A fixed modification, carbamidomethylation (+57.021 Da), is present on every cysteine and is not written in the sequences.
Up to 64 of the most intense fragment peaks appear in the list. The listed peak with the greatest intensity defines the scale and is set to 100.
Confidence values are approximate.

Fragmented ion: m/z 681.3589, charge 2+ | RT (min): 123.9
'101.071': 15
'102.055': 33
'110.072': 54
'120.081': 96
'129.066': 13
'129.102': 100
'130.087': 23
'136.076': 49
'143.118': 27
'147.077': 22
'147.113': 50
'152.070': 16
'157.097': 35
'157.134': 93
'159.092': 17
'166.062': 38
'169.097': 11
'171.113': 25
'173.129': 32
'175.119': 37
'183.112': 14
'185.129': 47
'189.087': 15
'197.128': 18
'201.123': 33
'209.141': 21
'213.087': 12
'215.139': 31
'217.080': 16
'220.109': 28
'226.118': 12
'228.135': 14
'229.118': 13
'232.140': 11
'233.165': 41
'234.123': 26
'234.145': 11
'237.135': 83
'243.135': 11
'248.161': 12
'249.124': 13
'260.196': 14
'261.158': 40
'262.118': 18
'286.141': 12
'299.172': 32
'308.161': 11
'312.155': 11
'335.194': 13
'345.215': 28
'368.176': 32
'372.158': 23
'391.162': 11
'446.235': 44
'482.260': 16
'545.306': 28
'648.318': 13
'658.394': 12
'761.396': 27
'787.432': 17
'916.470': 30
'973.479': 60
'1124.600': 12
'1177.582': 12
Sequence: AINFEEIVGGANK
Posterior probability: 0.99
Lower-ranked matches: -
Modifications: none; Formula: C60H96N16O20; Calculated monoisotopic mass: 1360.6987 Da; Mass error: +3.4 ppm; Bonds covered: 9 of 12; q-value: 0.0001; Protein: Signal recognition particle 54 kDa protein (CELE_F21D5.7, G5EE80); Taxon: Caenorhabditis elegans; Order not shown by the fragments: A1-I2, G9-A11
Fragment ions:
| m/z | ion |
|---|---|
| 102.055 | immonium E |
| 120.081 | immonium F |
| 129.102 | y1-H2O |
| 130.087 | y1-NH3 |
| 147.113 | y1 |
| 157.134 | a2 |
| 185.129 | b2 |
| 261.158 | y2 |
| 299.172 | b3 |
| 391.162 | int NFE |
| 446.235 | b4 |
| 545.306 | y6 |
| 658.394 | y7 |
| 787.432 | y8 |
| 916.470 | b8 |
| 1177.582 | y11 |

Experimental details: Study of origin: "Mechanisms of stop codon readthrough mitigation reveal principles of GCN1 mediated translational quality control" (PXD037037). Species listed for the study: Caenorhabditis elegans and Homo sapiens. Proteolysis was carried out with trypsin. Spectra were acquired by HCD fragmentation; the instrument was Q Exactive HF.